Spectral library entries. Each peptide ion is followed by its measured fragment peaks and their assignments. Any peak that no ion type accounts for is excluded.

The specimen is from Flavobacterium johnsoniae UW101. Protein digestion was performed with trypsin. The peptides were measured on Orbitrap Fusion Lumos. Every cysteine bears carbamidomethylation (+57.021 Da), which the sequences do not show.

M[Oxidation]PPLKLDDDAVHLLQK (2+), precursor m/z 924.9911
181.096	450	b2-CH4SO
217.100	625	a2
245.094	190	b2
251.149	320	internal HL
257.159	303	y2-H2O
258.143	435	y2-NH3
275.170	254	y2
278.148	271	b3-CH4SO
388.254	527	y3
436.289	286	internal PPLK
501.337	552	y4
638.394	514	y5
674.829	473	b12^2
731.371	223	b13^2
808.499	265	y7
1112.524	209	b10
1147.589	465	b11-CH4SO
1153.579	231	y10
1211.591	999	b11
1266.661	378	y11
1394.749	228	y12
1604.888	341	y14
Probability: 99%

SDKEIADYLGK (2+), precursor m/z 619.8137
129.101	999	y1-H2O
130.085	113	y1-NH3
136.075	174	imm. Y
147.112	216	y1
186.123	85	y2-H2O
204.133	357	y2
240.133	60	internal KE-H2O
244.128	90	internal DK
258.143	55	internal KE
300.154	61	internal IAD
313.150	61	b3-H2O
317.217	159	y3
331.160	50	b3
350.133	113	internal ADY
442.191	161	b4-H2O
460.202	200	b4
463.216	53	internal IADY
480.279	124	y4
518.785	112	y9^2
576.302	73	y10^2
595.304	81	y5
666.342	263	y6
779.424	289	y7
890.457	68	y8-H2O
908.467	276	y8
Probability: 99%

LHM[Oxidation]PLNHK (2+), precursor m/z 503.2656
110.070	239	imm. H
129.101	74	y1-H2O
147.112	71	y1
223.154	235	a2
251.149	999	b2
252.108	42	internal NH
266.160	70	y2-H2O
284.170	134	y2
285.100	106	internal HM[Oxidation]
334.186	243	b3-CH4SO
398.184	221	b3
398.213	120	y3
414.725	190	y7-CH4SO^2
438.213	50	y7-NH3^2
446.724	232	y7^2
462.244	62	internal PLNH
471.267	148	prec-CH4SO^2
472.220	45	internal M[Oxidation]PLN
511.296	45	y4
591.325	100	y5-NH3
608.348	548	y5
691.385	424	y6-CH4SO
722.360	39	b6
738.363	53	y6-NH3
755.382	342	y6
Probability: 99%

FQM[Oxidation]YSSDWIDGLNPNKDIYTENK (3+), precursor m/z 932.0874
159.090	445	imm. W
212.102	176	internal NP
244.128	170	y2-NH3
259.106	376	b2-NH3
261.154	553	y2
276.133	999	b2
283.109	314	internal M[Oxidation]Y-CO
286.138	135	internal IDG
290.097	121	internal SSD
302.112	134	internal DW
311.104	238	internal M[Oxidation]Y
340.196	153	internal PNK
359.170	201	b3-CH4SO
372.185	154	y3-H2O
423.168	310	b3
455.223	129	internal PNKD
476.176	173	internal SSDW
491.244	377	y4
568.306	118	internal PNKDI
654.306	411	y5
731.369	206	internal PNKDIY
767.390	233	y6
882.415	224	y7
1010.510	141	y8
1204.583	218	y10-NH3
1221.604	705	y10
1318.621	109	y11-NH3
1335.644	288	y11
1505.746	178	y13
1620.775	125	y14
1621.771	142	y14 13C
Probability: 99%

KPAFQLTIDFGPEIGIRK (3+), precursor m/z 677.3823
169.096	104	internal PA
199.107	121	internal PE-CO
227.102	216	internal PE
229.117	140	internal ID
276.132	129	internal FQ
406.751	305	y7^2
435.262	229	y8^2
444.223	160	internal PAFQ
444.259	107	b4
456.290	128	y4-NH3
473.317	646	y4
557.303	137	y10-H2O^2
572.316	214	b5
586.401	752	y5
685.400	382	b6
715.443	412	y6
768.436	217	b7-H2O
786.446	477	b7
795.467	119	y7-NH3
812.495	999	y7
869.515	922	y8
899.527	226	b8
1014.555	595	b9
1016.581	568	y9
1131.610	506	y10
1218.645	199	b11
Probability: 99%